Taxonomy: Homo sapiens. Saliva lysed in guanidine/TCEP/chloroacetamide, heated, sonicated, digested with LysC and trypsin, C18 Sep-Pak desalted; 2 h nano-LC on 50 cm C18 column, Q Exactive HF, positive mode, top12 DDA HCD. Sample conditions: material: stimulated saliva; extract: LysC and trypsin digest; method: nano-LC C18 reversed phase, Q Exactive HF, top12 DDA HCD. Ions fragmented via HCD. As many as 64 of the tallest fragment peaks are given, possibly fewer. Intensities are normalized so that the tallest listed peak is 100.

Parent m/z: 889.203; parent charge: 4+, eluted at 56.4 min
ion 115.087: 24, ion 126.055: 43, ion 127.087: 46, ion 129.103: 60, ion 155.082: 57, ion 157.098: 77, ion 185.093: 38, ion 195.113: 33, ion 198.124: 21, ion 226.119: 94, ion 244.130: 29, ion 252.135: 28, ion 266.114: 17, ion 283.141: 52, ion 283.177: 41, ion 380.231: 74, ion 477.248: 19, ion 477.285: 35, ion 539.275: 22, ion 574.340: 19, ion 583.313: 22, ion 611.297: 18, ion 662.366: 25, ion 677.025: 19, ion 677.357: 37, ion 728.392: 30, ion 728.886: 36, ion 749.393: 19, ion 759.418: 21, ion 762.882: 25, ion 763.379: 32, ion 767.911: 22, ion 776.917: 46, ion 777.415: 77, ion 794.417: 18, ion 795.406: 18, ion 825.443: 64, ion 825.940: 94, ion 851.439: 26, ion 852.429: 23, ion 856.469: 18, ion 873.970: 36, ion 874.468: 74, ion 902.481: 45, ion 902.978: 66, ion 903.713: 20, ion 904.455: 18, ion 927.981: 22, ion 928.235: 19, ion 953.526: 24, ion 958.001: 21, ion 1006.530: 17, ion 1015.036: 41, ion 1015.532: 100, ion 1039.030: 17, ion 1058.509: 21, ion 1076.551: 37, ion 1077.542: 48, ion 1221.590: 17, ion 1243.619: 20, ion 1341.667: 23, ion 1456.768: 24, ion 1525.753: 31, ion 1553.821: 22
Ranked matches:
1) SPPGKPQGPPPQGGNQ[Deamidated]PQGPPPPPGKPQGPPPQGGNK, speculative
2) SPPGKPQGPPPQ[Deamidated]GGNQPQGPPPPPGKPQGPPPQGGNK, speculative
3) SPPGKPQGPPPQGGN[Deamidated]QPQGPPPPPGKPQGPPPQGGNK, speculative
4) SPPGKPQGPPPQGGNQPQ[Deamidated]GPPPPPGKPQGPPPQGGNK, speculative
Ion assignments (best match):
y1-H2O	129.103
a2	157.098
b2	185.093
y2-NH3	244.130
y5(2+)	252.135
internal PQG	283.141
internal PGK	283.177
internal PPGK	380.231
internal PQGPP	477.248
internal PPGKP	477.285
internal PPPPGK	574.340
y21(3+)	677.025
y21(3+) iso1	677.357
y15(2+)	728.392
b8	749.393
b16(2+)	763.379
y16(2+)	776.917
y16(2+) iso1	777.415
y8	794.417
y17(2+)	825.443
y17(2+) iso1	825.940
y9	851.439
y18(2+)	873.970
y18(2+) iso1	874.468
y19(2+)	902.481
y19(2+) iso1	902.978
y20-NH3(2+)	958.001
y21-NH3(2+)	1006.530
y21(2+)	1015.036
y11	1076.551
b16	1525.753